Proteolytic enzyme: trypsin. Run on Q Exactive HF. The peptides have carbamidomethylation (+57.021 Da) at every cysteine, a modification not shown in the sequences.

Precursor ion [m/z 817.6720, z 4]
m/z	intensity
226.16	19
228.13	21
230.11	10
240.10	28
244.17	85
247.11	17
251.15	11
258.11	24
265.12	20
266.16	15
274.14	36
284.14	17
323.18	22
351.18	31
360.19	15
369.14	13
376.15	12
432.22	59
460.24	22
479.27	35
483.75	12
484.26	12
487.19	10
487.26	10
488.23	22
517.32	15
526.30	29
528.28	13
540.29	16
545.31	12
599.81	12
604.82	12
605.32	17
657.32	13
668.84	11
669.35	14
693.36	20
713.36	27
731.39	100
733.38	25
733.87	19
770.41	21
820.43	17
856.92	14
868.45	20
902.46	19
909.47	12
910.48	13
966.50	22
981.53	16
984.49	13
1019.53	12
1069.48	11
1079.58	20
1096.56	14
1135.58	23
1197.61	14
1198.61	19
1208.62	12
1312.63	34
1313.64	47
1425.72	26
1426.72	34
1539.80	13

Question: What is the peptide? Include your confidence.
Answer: AAAHKPWFGIEQEYTLLDTDLHPFGWPK
Conf.: 99%
Other contenders: none close

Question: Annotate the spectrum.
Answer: 226.16: y2-H2O; 230.11: internal EQ-CO; 240.10: internal EQ-H2O; 244.17: y2; 247.11: internal YT-H2O; 251.15: internal LH; 258.11: internal EQ; 265.12: internal YT; 266.16: internal HK; 284.14: internal PW; 323.18: a4; 351.18: b4; 479.27: b5; 483.75: b9++; 484.26: b9++ M+1; 488.23: internal PWFG; 540.29: b10++; 604.82: b11++; 668.84: b12++; 669.35: b12++ M+1; 713.36: y12++; 731.39: y6; 820.43: y14++; 868.45: y7; 909.47: b8; 910.48: b8 M+1; 966.50: b9; 981.53: y8; 1079.58: b10; 1096.56: y9; 1197.61: y10; 1198.61: y10 M+1; 1208.62: b11; 1312.63: y11; 1313.64: y11 M+1; 1425.72: y12; 1426.72: y12 M+1

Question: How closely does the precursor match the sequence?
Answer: The computed m/z is 817.6620; the error is therefore +12.2 ppm.

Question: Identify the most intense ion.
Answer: The peak at m/z 731.39 comes from y6, that is, the last 6 residues (PFGWPK), charge 1+.

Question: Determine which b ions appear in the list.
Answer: b4, b5, b8, b9, b10, b11 and b12.